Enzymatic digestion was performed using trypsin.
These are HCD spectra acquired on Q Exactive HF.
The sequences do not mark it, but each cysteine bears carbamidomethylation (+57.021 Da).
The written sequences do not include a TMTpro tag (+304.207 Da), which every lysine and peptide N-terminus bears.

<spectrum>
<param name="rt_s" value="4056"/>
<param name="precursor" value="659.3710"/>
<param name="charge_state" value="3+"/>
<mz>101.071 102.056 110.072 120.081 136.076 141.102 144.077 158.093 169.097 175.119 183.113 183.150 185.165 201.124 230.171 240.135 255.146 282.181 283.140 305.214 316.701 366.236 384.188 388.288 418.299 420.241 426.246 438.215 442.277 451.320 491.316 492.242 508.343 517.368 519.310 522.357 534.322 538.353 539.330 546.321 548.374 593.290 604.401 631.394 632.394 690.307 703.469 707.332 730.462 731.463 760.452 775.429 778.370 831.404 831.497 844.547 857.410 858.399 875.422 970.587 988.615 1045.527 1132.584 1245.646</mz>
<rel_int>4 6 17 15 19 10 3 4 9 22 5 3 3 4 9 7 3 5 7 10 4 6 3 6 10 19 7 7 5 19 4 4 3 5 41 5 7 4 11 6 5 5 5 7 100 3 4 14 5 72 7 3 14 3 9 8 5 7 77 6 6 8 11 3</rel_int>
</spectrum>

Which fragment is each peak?
mz,ion
175.119,y1
492.242,y4
593.290,y5
707.332,y6
778.370,y7
875.422,y8
438.215,y8^2
1045.527,y10
1245.646,y12
420.241,b1
519.310,b2
632.394,b3
731.463,b4
844.547,b5
158.093,y1-17
690.307,y6-17
857.410,y8-18
858.399,y8-17
970.587,b7-18
491.316,a2
604.401,a3
703.469,a4
141.102,int. PA-28
169.097,int. PA
183.113,int. IS-18
201.124,int. IS
282.181,int. LPA
283.140,int. PAN
384.188,int. PANT
102.056,imm E
305.214,cleaved tag

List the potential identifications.
DVIVISGLPANTSTER
Estimated confidence: 99%

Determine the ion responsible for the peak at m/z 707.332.
Peak at m/z 707.332, assigned y6: the last 6 residues (NTSTER), charge 1+.